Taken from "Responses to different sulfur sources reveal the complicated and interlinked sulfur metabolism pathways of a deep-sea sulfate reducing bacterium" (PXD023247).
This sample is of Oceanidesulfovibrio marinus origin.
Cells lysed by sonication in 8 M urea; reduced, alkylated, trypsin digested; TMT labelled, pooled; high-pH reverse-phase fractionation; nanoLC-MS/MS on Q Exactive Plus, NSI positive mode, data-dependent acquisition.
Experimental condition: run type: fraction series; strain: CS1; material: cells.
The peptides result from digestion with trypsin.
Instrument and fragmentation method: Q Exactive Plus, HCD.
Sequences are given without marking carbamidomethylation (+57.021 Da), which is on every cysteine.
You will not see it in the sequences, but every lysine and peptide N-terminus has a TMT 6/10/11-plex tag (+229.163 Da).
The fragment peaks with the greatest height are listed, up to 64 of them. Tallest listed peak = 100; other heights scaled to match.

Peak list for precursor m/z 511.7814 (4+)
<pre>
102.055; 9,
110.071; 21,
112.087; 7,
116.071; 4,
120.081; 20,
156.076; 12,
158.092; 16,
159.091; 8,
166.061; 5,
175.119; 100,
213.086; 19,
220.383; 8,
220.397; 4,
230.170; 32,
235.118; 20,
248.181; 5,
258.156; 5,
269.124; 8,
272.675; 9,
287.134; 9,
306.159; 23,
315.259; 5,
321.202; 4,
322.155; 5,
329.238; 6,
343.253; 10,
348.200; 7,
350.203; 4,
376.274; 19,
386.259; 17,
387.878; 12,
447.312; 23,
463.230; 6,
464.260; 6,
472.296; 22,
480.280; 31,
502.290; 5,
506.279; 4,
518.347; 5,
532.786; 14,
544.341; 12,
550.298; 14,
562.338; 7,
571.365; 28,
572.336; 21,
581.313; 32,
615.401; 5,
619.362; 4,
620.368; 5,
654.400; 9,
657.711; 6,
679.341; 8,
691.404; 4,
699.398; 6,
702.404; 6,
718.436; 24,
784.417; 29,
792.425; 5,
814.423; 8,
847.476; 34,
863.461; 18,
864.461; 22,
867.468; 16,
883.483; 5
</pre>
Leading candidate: VGWPDVPHIDHDAK, probability 99%
Calculated mass: 2043.0944 Da
Precursor mass error: +1.0 ppm
Matched intensity: 35%
Bonds covered: 12 of 13
Neutral mass: 2043.096 Da
Peptide ends: one end was not made by the enzyme
Residues the ladder does not order: P4-D5
What each peak is: y1 +K = 376.274 | y2 +A = 447.312 | y3 +D = 562.338 | y4 +H = 699.398 | y4++ = 350.203 | y5 +D = 814.423 | y6++ +I = 464.260 | y7++ +H = 532.786 | y8++ +P = 581.313 | y8+++ = 387.878 | b1 +V = 329.238 | b2 +G = 386.259 | b3 +W = 572.336 | b5 +PD = 784.417 | b6 +V = 883.483 | b8-H2O++ = 550.298 | a3 = 544.341 | internal-PHI = 348.200 | internal-PHID = 463.230 | imm(H) = 110.071 | imm(W) = 159.091 | cleaved tag = 230.170